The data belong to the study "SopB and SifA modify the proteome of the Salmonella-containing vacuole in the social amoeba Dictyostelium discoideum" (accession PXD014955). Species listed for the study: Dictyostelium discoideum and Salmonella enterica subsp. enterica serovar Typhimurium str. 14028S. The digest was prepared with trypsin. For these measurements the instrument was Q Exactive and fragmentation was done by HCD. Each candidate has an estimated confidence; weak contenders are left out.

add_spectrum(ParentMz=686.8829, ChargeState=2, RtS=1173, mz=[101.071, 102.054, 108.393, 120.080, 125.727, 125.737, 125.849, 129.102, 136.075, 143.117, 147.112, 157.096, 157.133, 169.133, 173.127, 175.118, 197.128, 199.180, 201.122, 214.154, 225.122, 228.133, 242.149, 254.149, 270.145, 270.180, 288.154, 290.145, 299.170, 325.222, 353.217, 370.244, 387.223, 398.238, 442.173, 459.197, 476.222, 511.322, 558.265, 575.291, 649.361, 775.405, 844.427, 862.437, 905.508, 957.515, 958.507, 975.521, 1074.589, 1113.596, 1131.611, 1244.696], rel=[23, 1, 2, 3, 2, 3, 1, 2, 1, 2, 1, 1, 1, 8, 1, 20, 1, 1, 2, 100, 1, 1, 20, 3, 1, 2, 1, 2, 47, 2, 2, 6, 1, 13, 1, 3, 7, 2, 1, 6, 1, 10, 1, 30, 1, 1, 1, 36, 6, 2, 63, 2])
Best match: (cam)-AIGVLSSLVWDR
Confidence: high
Chemical formula: C62H101N17O18; Monoisotopic mass: 1371.7510 Da; Precursor mass error: +0.1 ppm; Bonds covered: 10 of 11; Protein match: Citrate synthase, mitochondrial (cs, Q553V1); Organism: Dictyostelium discoideum; Neutral mass: 1371.751 Da; Residues the ladder does not order: S7-L8
Identified fragments:
101.071  a1
129.102  internal-GV-CO
157.096  internal-GV
173.127  internal-LS-CO
175.118  y1
201.122  internal-LS
214.154  a2
242.149  b2
270.145  internal-LSS-H2O
270.180  internal-IGV
288.154  internal-LSS
290.145  y2
299.170  b3
370.244  a4
387.223  internal-VLSS
398.238  b4
459.197  y3-NH3
476.222  y3
511.322  b5
558.265  y4-NH3
575.291  y4
775.405  y6
844.427  y7-H2O
862.437  y7
957.515  y8-H2O
975.521  y8
1074.589  y9
1113.596  y10-H2O
1131.611  y10
1244.696  y11